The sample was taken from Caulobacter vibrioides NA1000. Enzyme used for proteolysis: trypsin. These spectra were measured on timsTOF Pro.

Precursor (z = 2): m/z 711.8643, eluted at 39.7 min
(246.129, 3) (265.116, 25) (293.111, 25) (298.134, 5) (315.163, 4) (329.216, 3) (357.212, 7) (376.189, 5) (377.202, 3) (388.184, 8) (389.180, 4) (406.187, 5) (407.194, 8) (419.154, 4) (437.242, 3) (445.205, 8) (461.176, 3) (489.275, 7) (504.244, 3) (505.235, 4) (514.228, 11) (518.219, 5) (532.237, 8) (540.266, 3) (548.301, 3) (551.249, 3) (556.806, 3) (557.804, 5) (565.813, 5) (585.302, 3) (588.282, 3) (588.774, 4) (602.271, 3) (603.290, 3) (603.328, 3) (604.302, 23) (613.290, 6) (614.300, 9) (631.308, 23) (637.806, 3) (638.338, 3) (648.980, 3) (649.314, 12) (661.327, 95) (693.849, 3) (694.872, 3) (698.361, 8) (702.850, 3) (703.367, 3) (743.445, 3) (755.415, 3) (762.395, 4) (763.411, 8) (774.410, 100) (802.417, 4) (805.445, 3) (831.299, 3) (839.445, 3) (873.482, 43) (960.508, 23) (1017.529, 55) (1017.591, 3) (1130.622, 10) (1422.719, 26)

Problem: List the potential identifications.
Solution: EYLGSVIGDLNSR
How sure: 99%
Other possibilities: none found

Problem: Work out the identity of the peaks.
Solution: y3 = 376.189, y4 = 489.275, y5 = 604.302, y6 = 661.327, y7 = 774.410, y8 = 873.482, y8++ = 437.242, y9 = 960.508, y10 = 1017.529, y11 = 1130.622, y11++ = 565.813, b2 = 293.111, b6 = 649.314, b7 = 762.395, y11-H2O++ = 556.806, y12-H2O++ = 638.338, b3-H2O = 388.184, b4-H2O = 445.205, b5-H2O = 532.237, b6-H2O = 631.308, a2 = 265.116, p-H2O++ = 702.850, p = 1422.719, internal LNS = 315.163, internal LGSV = 357.212

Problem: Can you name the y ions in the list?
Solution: y3, y4, y5, y6, y7, y8, y9, y10 and y11.

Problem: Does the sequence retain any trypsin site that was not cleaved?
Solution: Zero missed sites.

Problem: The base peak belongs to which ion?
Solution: The peak at m/z 774.410 is assigned to y7, which represents the last 7 residues (IGDLNSR), charge 1+.

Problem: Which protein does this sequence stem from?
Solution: Elongation factor G (fusA, B8H414), residues 615 to 627.